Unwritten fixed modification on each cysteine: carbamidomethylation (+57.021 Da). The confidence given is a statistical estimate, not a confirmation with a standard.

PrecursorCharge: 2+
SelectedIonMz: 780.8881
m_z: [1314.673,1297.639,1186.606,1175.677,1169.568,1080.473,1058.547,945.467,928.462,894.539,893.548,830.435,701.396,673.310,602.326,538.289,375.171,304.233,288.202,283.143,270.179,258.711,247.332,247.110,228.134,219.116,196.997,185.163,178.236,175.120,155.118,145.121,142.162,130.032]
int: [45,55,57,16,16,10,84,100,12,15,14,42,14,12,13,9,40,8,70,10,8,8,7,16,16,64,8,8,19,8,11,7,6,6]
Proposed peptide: M[Oxidation]VQQLDEVQADLR
Posterior probability: 99%
Modified residues: oxidation on M1
Elemental formula: C64H109N19O24S
Calculated mass: 1559.7614 Da
Precursor mass error: +0.2 ppm
Fragment ions: 945.47 [y8]; 1058.55 [y9]; 288.20 [y2]; 219.12 [a2]; 1186.61 [y10]; 1297.64 [y11-NH3]; 1314.67 [y11]; 830.44 [y7]; 375.17 [b3]; 1169.57 [y10-NH3]; 228.13 [int(VQ)]; 247.11 [b2]; 701.40 [y6]; 602.33 [y5]; 175.12 [y1]

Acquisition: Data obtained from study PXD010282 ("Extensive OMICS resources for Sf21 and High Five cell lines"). The study's record names Spodoptera frugiperda and Trichoplusia ni. Sample details: strain: High Five; material: cells; extract: tryptic peptides, high pH reversed-phase prefractionated; method: MaxQuant Andromeda peak list, HCD FTMS. Enzyme: trypsin. Note that fragments of known charge are reported as if singly charged.